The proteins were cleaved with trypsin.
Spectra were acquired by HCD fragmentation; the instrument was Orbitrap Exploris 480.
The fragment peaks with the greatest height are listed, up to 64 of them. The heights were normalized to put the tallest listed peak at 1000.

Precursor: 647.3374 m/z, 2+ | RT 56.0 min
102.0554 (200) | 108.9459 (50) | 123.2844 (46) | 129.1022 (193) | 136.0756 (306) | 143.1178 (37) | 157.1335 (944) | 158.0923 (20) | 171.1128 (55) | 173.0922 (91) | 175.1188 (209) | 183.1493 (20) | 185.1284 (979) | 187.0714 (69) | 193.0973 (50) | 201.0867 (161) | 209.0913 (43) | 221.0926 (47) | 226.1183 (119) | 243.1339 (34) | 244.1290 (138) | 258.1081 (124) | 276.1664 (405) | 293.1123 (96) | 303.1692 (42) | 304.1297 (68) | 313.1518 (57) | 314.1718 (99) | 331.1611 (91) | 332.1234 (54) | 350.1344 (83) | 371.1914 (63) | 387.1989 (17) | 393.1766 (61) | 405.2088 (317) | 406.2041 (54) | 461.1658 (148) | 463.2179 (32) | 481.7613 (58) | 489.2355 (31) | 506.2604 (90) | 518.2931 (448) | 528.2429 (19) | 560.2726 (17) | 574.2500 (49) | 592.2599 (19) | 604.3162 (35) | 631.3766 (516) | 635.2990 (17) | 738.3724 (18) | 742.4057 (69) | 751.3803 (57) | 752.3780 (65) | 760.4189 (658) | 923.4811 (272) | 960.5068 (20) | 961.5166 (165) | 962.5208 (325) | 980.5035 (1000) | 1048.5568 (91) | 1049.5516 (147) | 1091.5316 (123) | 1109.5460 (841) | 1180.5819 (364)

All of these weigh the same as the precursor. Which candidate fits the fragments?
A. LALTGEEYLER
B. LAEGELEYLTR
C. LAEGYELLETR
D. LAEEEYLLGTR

C = LAEGYELLETR. Counting the matched b and y ions gives 4 for A, 9 for B, 13 for C and 7 for D.

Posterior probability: 99%
Peak assignments: {"102.0554": "imm E", "136.0756": "imm Y", "157.1335": "a2+", "158.0923": "y1-NH3+", "173.0922": "AE-CO internal", "175.1188": "y1+", "185.1284": "b2+", "187.0714": "EG internal", "193.0973": "GY-CO internal", "201.0867": "AE internal", "221.0926": "GY internal", "243.1339": "EL internal", "258.1081": "AEG internal", "276.1664": "y2+", "293.1123": "YE internal", "314.1718": "b3+", "332.1234": "EGY-H2O internal", "350.1344": "EGY internal", "371.1914": "b4+", "387.1989": "y3-H2O+", "405.2088": "y3+", "463.2179": "GYEL internal", "518.2931": "y4+", "631.3766": "y5+", "742.4057": "y6-H2O+", "760.4189": "y6+", "923.4811": "y7+", "980.5035": "y8+", "1091.5316": "y9-H2O+", "1109.5460": "y9+", "1180.5819": "y10+"}